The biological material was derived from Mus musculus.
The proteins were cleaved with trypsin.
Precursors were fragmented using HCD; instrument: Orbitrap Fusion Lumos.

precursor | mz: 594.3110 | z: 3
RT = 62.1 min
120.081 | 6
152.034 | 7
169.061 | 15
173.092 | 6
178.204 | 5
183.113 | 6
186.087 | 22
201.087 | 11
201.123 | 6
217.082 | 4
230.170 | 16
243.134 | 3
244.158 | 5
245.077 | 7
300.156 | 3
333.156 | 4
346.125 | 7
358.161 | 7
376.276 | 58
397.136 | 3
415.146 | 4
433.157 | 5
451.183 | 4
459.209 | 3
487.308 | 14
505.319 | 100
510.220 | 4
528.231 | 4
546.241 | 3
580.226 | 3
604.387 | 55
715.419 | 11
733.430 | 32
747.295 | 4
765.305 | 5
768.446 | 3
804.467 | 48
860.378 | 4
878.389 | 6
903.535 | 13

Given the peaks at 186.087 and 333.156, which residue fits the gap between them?
The gap is 147.069, which matches phenylalanine (F), residue mass 147.068.

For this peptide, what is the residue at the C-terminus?
The residue is lysine (K).

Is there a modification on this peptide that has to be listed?
Yes, it is modified: a TMT 6/10/11-plex tag on K14.

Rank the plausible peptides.
GQFSTDELVAEVEK(tmt)
Posterior probability: 99%

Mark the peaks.
120.081 → immonium F
169.061 → b_2-NH3+
173.092 → int(AE-CO)
186.087 → b_2+
201.087 → int(AE)
217.082 → int(TD)
230.170 → whole tag
243.134 → int(EL)
244.158 → y_2-H2O++
245.077 → int(DE)
300.156 → int(VAE)
333.156 → b_3+
346.125 → int(TDE)
358.161 → int(DEL)
376.276 → y_1+
433.157 → int(STDE)
451.183 → int(FSTD)
459.209 → int(TDEL)
487.308 → y_2-H2O+
505.319 → y_2+
604.387 → y_3+
715.419 → y_4-H2O+
733.430 → y_4+
747.295 → b_7-H2O+
765.305 → b_7+
804.467 → y_5+
860.378 → b_8-H2O+
878.389 → b_8+
903.535 → y_6+